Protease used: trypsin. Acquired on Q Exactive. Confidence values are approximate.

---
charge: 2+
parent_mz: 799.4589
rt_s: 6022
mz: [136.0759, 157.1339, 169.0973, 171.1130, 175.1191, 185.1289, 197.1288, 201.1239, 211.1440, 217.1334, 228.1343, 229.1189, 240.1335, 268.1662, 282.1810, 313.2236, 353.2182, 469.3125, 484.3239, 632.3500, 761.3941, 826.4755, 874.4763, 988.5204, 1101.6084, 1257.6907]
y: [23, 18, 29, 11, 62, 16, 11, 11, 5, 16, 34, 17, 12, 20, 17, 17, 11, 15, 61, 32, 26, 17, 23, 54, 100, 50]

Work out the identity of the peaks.
y1 +R 175.1191
y5 632.3500
y6 +E 761.3941
y7 +L 874.4763
y8 +N 988.5204
y9 +L 1101.6084
y11 +GV 1257.6907
b2 +LG 171.1130
b3 +G 228.1343

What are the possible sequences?
1. LGGLGVLNLEGLWTR, secure, 99%

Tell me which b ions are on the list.
b2 and b3.